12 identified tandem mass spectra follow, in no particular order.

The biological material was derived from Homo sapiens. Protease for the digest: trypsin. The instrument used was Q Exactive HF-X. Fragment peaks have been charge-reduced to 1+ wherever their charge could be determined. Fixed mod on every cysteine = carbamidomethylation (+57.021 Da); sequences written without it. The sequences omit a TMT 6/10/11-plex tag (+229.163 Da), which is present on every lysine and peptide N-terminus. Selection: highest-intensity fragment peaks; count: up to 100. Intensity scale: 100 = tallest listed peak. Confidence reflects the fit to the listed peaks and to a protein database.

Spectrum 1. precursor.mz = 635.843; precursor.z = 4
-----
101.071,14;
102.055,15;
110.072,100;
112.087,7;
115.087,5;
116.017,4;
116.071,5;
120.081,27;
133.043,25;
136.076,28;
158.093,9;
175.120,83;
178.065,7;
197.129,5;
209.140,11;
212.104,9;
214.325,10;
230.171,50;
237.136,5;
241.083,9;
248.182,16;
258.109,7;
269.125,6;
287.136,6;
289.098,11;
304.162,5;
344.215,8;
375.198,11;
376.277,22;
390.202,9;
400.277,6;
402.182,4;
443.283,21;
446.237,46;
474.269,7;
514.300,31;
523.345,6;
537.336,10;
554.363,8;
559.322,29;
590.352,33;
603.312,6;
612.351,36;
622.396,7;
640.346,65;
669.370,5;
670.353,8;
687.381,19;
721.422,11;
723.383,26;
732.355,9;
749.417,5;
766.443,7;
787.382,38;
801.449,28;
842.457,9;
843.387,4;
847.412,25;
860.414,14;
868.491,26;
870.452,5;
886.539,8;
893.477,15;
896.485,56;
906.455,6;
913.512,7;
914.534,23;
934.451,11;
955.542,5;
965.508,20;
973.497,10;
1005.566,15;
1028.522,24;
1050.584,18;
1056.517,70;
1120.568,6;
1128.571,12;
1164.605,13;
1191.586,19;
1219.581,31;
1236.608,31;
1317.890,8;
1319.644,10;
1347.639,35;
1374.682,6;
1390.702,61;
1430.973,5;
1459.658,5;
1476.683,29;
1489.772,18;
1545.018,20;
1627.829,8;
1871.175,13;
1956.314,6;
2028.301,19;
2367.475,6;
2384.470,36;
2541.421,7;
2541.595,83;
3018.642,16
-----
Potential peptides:
#1 NVFPNLHVPEDRPGWHGAIR (very high)
Explained intensity: 28%
Cleavages seen: 10 of 19
Protein match: Polypeptide N-acetylgalactosaminyltransferase 4 (GALNT4, Q8N4A0)
Precursor neutral mass: 2539.343 Da
Residues whose order the peaks leave open: P4-N5, P9-E10, D11-R12, P13-I19
Marked peaks: 110.072 [immonium H], 175.120 [y1], 1390.702 [y12], 230.171 [intact tag], 590.352 [b3], 801.449 [b5], 120.081 [immonium F], 914.534 [b6], 443.283 [b2], 1489.772 [y13], 102.055 [immonium E], 893.477 [y8], 1164.605 [y10], 390.202 [y7-NH3 2+], 158.093 [y1-NH3], 344.215 [b1], 886.539 [a6], 112.087 [immonium R-NH3]

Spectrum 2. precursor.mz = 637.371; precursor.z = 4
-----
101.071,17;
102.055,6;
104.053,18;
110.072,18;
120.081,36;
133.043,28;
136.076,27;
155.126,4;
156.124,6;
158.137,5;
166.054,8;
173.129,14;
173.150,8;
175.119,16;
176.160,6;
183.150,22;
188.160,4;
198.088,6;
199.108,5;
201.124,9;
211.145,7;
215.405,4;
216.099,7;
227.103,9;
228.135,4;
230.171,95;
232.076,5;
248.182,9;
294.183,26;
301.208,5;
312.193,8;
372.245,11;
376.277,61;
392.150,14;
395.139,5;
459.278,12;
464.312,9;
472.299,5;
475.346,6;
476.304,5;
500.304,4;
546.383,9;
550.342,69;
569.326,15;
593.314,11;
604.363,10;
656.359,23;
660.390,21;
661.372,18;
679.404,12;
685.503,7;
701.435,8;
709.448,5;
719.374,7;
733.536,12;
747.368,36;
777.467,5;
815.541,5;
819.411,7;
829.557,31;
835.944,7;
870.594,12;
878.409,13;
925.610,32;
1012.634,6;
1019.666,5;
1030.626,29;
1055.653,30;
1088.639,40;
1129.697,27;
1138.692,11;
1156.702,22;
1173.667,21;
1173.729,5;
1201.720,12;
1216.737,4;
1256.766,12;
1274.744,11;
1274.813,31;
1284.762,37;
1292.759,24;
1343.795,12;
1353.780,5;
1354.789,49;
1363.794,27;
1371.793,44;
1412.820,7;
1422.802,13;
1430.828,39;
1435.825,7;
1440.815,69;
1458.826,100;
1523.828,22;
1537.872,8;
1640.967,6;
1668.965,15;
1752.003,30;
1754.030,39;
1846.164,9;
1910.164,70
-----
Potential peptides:
#1 LEKPETQSSPITVQSSK (very high)
Explained intensity: 43%
Cleavages seen: 11 of 16
Protein match: Integrator complex subunit 12 (INTS12, Q96CB8)
Precursor neutral mass: 2545.455 Da
Residues whose order the peaks leave open: L1-E2, P4-E5, P10-I11, V13-Q14
Marked peaks: 1458.826 [b9], 230.171 [intact tag], 1440.815 [b9-H2O], 550.342 [y3], 376.277 [y1], 1371.793 [b8], 1430.828 [a9], 1284.762 [b7], 829.557 [b3], 1752.003 [b12-H2O], 1055.653 [b5], 294.183 [internal PIT-H2O], 1156.702 [b6], 660.390 [y4-H2O], 661.372 [y4-NH3], 101.071 [immonium Q], 1668.965 [b11], 1256.766 [a7], 1343.795 [a8], 1138.692 [b6-H2O], 312.193 [internal PIT], 1537.872 [b10-H2O], 1640.967 [a11], 102.055 [immonium E], 472.299 [b2], 777.467 [y5], 1353.780 [b8-H2O]

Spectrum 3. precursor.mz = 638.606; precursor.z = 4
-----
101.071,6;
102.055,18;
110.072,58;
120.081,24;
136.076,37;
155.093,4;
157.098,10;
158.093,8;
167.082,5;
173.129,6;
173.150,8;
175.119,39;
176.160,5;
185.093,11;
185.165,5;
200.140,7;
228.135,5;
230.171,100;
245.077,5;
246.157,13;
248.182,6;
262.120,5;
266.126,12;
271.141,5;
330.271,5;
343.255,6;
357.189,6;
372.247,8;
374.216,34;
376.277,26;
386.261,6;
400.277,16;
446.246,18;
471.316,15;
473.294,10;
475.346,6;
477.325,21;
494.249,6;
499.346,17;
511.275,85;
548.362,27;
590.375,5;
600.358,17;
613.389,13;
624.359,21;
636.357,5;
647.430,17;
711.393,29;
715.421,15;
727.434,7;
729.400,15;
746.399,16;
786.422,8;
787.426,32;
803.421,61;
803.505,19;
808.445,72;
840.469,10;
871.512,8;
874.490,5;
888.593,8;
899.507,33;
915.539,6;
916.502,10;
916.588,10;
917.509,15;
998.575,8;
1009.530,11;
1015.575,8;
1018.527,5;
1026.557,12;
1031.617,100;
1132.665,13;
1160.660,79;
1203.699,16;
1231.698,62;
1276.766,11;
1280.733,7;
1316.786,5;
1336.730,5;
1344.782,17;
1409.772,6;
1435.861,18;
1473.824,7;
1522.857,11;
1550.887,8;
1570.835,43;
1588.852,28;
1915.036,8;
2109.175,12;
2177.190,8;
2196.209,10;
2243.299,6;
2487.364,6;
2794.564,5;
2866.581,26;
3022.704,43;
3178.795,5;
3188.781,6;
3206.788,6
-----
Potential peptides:
#1 LGVNNNQGVNIFNYQVATK (high)
Explained intensity: 20%
Cleavages seen: 10 of 18
Protein match: Rabankyrin-5 (ANKFY1, Q9P2R3)
Precursor neutral mass: 2550.395 Da
Residues whose order the peaks leave open: N6-G8, V9-Q15
Marked peaks: 230.171 [intact tag], 136.076 [immonium Y], 548.362 [y3], 376.277 [y1], 120.081 [immonium F], 477.325 [y2], 499.346 [b3], 647.430 [y4], 400.277 [b2], 613.389 [b4], 1026.557 [b8], 1009.530 [b8-NH3], 727.434 [b5], 343.255 [b1], 101.071 [immonium Q], 1409.772 [y10-NH3], 1018.527 [y16-NH3 2+]

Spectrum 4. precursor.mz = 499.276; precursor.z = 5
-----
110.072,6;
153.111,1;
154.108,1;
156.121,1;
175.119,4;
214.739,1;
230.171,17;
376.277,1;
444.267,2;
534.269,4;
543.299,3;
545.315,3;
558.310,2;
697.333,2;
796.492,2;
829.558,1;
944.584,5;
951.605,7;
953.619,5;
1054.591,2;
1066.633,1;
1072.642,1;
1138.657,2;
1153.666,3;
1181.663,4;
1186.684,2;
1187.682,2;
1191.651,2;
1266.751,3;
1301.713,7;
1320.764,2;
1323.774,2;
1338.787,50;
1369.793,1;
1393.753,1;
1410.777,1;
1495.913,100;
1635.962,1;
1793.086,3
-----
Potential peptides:
#1 EIKDQNDHKYPFDR (high)
Explained intensity: 21%
Cleavages seen: 9 of 13
Protein match: WASH complex subunit 4 (WASHC4, Q2M389)
Precursor neutral mass: 2491.344 Da
Residues whose order the peaks leave open: E1-K3, P11-D13
Marked peaks: 230.171 [intact tag], 1301.713 [b7], 110.072 [immonium H], 944.584 [b4], 534.269 [y4], 175.119 [y1], 1054.591 [y6], 1187.682 [b6 isotope], 697.333 [y5], 1186.684 [b6], 1191.651 [y7], 829.558 [b3], 1072.642 [b5]

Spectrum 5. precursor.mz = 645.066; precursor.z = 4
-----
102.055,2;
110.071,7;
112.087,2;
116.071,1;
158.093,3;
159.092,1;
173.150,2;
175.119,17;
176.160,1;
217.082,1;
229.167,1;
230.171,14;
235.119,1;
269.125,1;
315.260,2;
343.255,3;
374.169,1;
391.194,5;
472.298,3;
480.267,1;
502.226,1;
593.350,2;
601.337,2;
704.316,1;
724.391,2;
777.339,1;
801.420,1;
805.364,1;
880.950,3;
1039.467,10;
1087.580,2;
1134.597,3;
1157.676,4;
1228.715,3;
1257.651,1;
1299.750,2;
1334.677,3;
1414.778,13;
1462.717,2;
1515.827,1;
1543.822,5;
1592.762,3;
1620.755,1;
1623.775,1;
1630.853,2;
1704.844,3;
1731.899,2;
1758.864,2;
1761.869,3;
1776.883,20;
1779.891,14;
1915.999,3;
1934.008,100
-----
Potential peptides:
#1 YSIMHPGTHVWPHTGPTNCR (high)
Explained intensity: 21%
Cleavages seen: 7 of 19
Protein match: Aspartyl/asparaginyl beta-hydroxylase (ASPH, Q12797)
Precursor neutral mass: 2576.235 Da
Residues whose order the peaks leave open: Y1-S2, H5-W11, P12-H13, G15-C19
Marked peaks: 175.119 [y1], 230.171 [intact tag], 1039.467 [y9], 110.071 [immonium H], 158.093 [y1-NH3], 724.391 [b4], 112.087 [immonium R-NH3], 593.350 [b3], 159.092 [immonium W], 805.364 [y7], 704.316 [y6], 480.267 [b2]

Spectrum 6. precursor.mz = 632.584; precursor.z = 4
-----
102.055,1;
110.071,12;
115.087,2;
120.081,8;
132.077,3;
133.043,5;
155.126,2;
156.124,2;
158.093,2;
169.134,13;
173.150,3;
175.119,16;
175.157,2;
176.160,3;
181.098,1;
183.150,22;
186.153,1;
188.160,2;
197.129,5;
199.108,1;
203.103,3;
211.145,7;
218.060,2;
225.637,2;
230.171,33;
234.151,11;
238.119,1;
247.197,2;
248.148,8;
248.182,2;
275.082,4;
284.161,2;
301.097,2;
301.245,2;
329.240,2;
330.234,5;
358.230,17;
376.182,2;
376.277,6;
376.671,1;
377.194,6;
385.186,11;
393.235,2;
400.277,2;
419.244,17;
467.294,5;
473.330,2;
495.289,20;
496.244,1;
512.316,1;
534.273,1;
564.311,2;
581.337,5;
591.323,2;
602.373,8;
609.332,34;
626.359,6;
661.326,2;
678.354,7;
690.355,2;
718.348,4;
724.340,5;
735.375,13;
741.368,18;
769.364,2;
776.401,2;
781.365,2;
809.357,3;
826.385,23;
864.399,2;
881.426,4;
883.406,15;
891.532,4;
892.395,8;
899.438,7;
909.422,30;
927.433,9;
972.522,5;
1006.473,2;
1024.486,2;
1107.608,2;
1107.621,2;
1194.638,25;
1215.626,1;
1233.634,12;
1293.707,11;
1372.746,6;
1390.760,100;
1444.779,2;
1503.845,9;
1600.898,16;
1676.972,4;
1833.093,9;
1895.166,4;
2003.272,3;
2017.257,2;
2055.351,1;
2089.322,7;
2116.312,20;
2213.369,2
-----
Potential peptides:
#1 QHNCGTPLPVSSEKDMIR (very high)
Explained intensity: 70%
Cleavages seen: 15 of 17
Protein match: Exocyst complex component 1 (EXOC1, Q9NV70)
Precursor neutral mass: 2526.307 Da
Residues whose order the peaks leave open: S12-E13, M16-I17
Marked peaks: 1390.760 [y10], 609.332 [b3], 230.171 [intact tag], 909.422 [b6-H2O], 1194.638 [y8], 826.385 [b5], 183.150 [internal PL-CO], 495.289 [b2], 741.368 [a4], 358.230 [b1], 419.244 [y3], 1600.898 [y12], 175.119 [y1], 169.134 [internal PV-CO], 110.071 [immonium H], 1293.707 [y9], 385.186 [b4 2+], 927.433 [b6], 1503.845 [y11], 248.148 [b2 2+], 899.438 [a6], 211.145 [internal PL], 678.354 [y16 3+], 1372.746 [y10-H2O], 467.294 [a2], 133.043 [immonium C(cam)], 581.337 [a3], 197.129 [internal PV], 330.234 [a1], 891.532 [y5], 275.082 [internal NC], 809.357 [b5-NH3], 158.093 [y1-NH3], 1107.608 [y7], 1006.473 [b7-H2O], 284.161 [internal PVS], 769.364 [b4], 218.060 [internal CG], 591.323 [b3-H2O], 376.182 [b4-H2O 2+], 1024.486 [b7], 534.273 [y4], 102.055 [immonium E], 181.098 [internal TP-H2O], 199.108 [internal TP], 376.671 [b4-NH3 2+]

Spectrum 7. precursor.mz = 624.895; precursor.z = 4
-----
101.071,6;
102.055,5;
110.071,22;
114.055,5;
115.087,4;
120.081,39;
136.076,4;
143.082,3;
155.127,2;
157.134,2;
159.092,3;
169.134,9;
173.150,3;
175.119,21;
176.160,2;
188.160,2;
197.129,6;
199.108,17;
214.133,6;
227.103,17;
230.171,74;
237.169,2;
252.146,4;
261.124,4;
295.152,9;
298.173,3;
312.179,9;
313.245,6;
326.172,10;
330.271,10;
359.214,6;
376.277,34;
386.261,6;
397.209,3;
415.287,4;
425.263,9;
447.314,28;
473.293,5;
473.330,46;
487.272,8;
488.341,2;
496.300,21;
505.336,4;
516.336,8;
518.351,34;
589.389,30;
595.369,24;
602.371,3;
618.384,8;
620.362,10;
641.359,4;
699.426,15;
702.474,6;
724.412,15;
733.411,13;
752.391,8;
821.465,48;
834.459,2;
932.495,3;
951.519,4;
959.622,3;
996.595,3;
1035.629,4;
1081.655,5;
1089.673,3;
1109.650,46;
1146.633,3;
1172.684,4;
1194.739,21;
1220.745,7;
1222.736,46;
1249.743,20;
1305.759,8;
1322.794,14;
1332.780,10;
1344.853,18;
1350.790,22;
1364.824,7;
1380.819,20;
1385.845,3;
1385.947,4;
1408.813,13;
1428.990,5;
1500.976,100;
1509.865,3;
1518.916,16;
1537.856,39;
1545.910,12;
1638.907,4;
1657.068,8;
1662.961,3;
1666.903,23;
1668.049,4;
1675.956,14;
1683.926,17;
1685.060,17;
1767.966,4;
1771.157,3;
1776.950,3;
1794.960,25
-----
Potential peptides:
#1 KITIKNDPSLPEPK (very high)
Explained intensity: 24%
Cleavages seen: 7 of 13
Protein match: Asparagine--tRNA ligase, cytoplasmic (NARS1, O43776)
Precursor neutral mass: 2495.551 Da
Residues whose order the peaks leave open: K1-N6, P8-S9
Marked peaks: 1500.976 [b7], 230.171 [intact tag], 473.330 [y2], 376.277 [y1], 1685.060 [b9], 699.426 [y4], 1657.068 [a9], 102.055 [immonium E], 1385.947 [b6], 996.595 [y7], 602.371 [y3], 237.169 [y2 2+]

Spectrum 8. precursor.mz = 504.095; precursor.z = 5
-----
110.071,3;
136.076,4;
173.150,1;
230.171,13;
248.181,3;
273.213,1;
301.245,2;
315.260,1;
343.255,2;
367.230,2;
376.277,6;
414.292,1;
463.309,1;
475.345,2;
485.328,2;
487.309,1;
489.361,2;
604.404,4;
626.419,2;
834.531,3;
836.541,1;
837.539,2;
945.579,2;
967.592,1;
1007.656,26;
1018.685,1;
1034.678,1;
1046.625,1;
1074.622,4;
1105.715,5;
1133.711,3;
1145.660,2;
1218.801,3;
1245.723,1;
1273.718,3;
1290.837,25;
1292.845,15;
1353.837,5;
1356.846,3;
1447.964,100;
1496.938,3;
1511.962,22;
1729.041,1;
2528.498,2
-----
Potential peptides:
#1 QETKEAQLYAAQAHLK (high)
Explained intensity: 16%
Cleavages seen: 8 of 15
Protein match: Nuclear autoantigenic sperm protein (NASP, P49321)
Precursor neutral mass: 2515.439 Da
Residues whose order the peaks leave open: Q1-K4, L8-Y9, A10-A13
Marked peaks: 230.171 [intact tag], 376.277 [y1], 136.076 [immonium Y], 1074.622 [b5], 110.071 [immonium H], 1273.718 [b7], 945.579 [b4], 1145.660 [b6], 489.361 [y2], 626.419 [y3], 967.592 [y7], 1245.723 [a7], 1046.625 [a5]

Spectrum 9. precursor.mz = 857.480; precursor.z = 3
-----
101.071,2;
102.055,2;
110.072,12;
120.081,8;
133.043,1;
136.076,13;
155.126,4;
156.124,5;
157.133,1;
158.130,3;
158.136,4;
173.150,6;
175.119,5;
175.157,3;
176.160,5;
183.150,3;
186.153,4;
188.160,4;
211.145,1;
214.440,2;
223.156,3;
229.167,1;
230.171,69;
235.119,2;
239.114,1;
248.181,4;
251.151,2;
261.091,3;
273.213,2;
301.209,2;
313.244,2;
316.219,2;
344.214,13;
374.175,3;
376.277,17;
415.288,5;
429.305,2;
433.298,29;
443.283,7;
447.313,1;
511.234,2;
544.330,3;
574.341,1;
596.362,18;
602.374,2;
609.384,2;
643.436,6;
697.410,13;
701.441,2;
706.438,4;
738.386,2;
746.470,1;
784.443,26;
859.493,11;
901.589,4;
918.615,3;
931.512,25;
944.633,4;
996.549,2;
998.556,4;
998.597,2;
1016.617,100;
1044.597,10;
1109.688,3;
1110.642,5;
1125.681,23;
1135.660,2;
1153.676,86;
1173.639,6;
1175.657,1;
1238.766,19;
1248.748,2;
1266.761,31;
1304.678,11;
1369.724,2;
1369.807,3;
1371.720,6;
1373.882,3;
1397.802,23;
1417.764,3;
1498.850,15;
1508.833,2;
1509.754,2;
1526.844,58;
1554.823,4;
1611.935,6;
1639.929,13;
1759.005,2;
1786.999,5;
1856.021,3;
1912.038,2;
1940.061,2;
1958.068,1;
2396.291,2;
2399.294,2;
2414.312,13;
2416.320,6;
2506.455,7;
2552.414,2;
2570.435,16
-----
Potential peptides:
#1 NVTKDHIMEIFSTYGK (very high)
Explained intensity: 81%
Cleavages seen: 15 of 15
Protein match: RNA-binding protein with serine-rich domain 1 (RNPS1, Q15287)
Precursor neutral mass: 2569.418 Da
Residues whose order the peaks leave open: none
Marked peaks: 1016.617 [b5], 1153.676 [b6], 230.171 [intact tag], 1526.844 [b9], 1266.761 [b7], 433.298 [y2], 784.443 [y5], 931.512 [y6], 1125.681 [a6], 1397.802 [b8], 1238.766 [a7], 596.362 [y3], 376.277 [y1], 2570.435 [p], 1498.850 [a9], 344.214 [b1], 136.076 [immonium Y], 1639.929 [b10], 697.410 [y4], 110.072 [immonium H], 1304.678 [y9], 1044.597 [y7], 120.081 [immonium F], 443.283 [b2], 1173.639 [y8], 1611.935 [a10], 1786.999 [b11], 415.288 [a2], 1554.823 [y11], 901.589 [b4], 1369.807 [a8], 544.330 [b3], 223.156 [internal HI-CO], 374.175 [internal IME], 1856.021 [b12-H2O], 261.091 [internal ME], 1417.764 [y10], 251.151 [internal HI], 316.219 [a1], 511.234 [internal HIME], 1759.005 [a11], 1135.660 [b6-H2O], 102.055 [immonium E], 1248.748 [b7-H2O], 998.597 [b5-H2O], 1508.833 [b9-H2O], 574.341 [internal TKD], 1958.068 [b13-NH3]

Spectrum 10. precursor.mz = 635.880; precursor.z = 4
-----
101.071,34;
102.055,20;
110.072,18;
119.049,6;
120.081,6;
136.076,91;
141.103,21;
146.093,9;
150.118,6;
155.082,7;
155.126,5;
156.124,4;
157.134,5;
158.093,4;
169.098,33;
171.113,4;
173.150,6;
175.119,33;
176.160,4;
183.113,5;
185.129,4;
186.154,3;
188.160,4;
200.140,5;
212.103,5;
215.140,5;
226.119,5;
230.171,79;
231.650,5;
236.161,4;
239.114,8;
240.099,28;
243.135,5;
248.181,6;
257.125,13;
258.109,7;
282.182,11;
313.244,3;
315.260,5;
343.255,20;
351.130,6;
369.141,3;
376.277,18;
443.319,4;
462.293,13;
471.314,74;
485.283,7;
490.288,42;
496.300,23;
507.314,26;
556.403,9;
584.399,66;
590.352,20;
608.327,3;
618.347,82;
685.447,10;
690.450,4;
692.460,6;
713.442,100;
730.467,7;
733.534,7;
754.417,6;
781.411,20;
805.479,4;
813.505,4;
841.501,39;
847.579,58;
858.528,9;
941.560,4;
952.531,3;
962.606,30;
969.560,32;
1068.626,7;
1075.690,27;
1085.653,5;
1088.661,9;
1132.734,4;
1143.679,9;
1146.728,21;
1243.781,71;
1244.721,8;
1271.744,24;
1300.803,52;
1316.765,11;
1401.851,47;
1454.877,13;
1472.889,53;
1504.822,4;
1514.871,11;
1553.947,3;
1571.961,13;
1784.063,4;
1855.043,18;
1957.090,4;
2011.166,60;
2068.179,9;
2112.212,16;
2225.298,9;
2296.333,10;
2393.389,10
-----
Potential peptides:
#1 LQLEQQVATGPALDNKK (very high)
Explained intensity: 59%
Cleavages seen: 16 of 16
Protein match: Plexin-B2 (PLXNB2, O15031)
Precursor neutral mass: 2539.491 Da
Residues whose order the peaks leave open: none
Marked peaks: 713.442 [b4], 230.171 [intact tag], 471.314 [b2], 1243.781 [y7], 584.399 [b3], 847.579 [y3], 1472.889 [y10], 1300.803 [y8], 1401.851 [y9], 841.501 [b5], 101.071 [immonium Q], 169.098 [internal PA], 969.560 [b6], 962.606 [y4], 240.099 [internal EQ-H2O], 1075.690 [y5], 141.103 [internal PA-CO], 1146.728 [y6], 343.255 [b1], 102.055 [immonium E], 376.277 [y1], 1454.877 [y10-H2O], 1571.961 [y11], 257.125 [internal QQ], 282.182 [internal PAL], 685.447 [a4], 556.403 [a3], 1068.626 [b7], 155.082 [internal GP], 258.109 [internal EQ], 733.534 [y2], 315.260 [a1], 243.135 [internal LE], 226.119 [internal GPA], 157.134 [internal AL-CO], 215.140 [internal LE-CO], 443.319 [a2], 941.560 [a6], 171.113 [internal VA], 813.505 [a5], 185.129 [internal AL], 952.531 [b6-NH3], 1553.947 [y11-H2O]

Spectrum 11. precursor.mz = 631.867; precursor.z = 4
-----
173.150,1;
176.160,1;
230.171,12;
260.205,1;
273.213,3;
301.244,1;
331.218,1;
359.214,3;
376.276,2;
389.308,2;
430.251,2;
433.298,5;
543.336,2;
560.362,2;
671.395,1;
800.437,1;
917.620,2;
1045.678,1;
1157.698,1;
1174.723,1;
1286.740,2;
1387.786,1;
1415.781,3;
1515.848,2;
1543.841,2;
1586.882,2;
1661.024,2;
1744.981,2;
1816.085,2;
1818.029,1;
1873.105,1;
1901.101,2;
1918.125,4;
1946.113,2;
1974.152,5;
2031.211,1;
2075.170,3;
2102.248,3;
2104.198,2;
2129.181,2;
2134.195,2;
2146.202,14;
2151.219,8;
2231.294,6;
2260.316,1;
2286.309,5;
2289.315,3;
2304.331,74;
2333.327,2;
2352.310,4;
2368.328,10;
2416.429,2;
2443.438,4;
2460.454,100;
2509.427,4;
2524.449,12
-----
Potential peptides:
#1 EALQEKEEQKTM[+15.9949]K (high)
Explained intensity: 20%
Cleavages seen: 11 of 12
Protein match: Splicing factor 3B subunit 2 (SF3B2, Q13435)
Precursor neutral mass: 2523.439 Da
Residues whose order the peaks leave open: T11-M12
Marked peaks: 2524.449 [p], 230.171 [intact tag], 1918.125 [y10-CH4SO], 1415.781 [b8], 359.214 [b1], 2102.248 [y12-CH4SO], 1661.024 [y8-CH4SO], 1543.841 [b9], 1286.740 [b7], 1515.848 [a9], 917.620 [y4-CH4SO], 1901.101 [b10], 430.251 [b2], 560.362 [y3-CH4SO], 376.276 [y1], 543.336 [b3], 671.395 [b4], 1045.678 [y5-CH4SO], 1873.105 [a10], 1157.698 [b6], 1174.723 [y6-CH4SO], 331.218 [a1], 800.437 [b5], 2031.211 [y11-CH4SO], 1387.786 [a8]

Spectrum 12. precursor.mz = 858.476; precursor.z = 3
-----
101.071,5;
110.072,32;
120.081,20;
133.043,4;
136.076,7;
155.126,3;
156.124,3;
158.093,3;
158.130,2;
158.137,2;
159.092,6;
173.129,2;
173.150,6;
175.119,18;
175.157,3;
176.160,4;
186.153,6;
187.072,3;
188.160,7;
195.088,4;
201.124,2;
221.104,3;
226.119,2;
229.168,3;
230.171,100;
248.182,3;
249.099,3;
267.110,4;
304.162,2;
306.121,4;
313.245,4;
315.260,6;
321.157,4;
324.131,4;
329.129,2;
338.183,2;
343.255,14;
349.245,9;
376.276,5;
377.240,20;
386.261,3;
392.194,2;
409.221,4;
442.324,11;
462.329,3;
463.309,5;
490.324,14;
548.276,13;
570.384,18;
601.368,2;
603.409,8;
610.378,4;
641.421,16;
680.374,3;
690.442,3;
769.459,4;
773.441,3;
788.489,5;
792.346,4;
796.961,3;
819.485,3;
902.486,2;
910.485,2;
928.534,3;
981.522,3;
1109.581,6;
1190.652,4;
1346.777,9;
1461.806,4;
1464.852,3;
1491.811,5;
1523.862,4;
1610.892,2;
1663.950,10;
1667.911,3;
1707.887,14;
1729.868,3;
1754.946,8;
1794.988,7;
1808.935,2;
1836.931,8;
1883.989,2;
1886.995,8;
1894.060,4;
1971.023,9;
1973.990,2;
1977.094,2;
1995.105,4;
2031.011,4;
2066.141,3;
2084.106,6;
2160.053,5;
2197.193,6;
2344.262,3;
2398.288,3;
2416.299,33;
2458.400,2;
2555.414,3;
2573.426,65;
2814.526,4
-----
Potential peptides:
#1 FLLSESGSGKGAAMVTAVAYR (very high)
Explained intensity: 51%
Cleavages seen: 18 of 20
Protein match: Hexokinase-1 (HK1, P19367)
Precursor neutral mass: 2572.406 Da
Residues whose order the peaks leave open: G9-K10, G11-A12
Marked peaks: 230.171 [intact tag], 2573.426 [p], 377.240 [b1], 120.081 [immonium F], 175.119 [y1], 490.324 [b2], 1663.950 [b13], 1971.023 [y18], 349.245 [a1], 1754.946 [y16], 603.409 [b3], 136.076 [immonium Y], 1794.988 [b14], 2084.106 [y19], 1109.581 [y11], 2197.193 [y20], 321.157 [y2-NH3], 1995.105 [b16], 1894.060 [b15], 1523.862 [y13], 409.221 [y3], 1667.911 [y15], 2066.141 [b17], 1464.852 [b10], 158.093 [y1-NH3], 981.522 [y9], 690.442 [b4], 462.329 [a2], 819.485 [b5], 680.374 [y6], 796.961 [b12 2+], 1883.989 [y17], 1977.094 [b16-H2O], 392.194 [y3-NH3], 910.485 [y8], 1610.892 [y14], 338.183 [y2]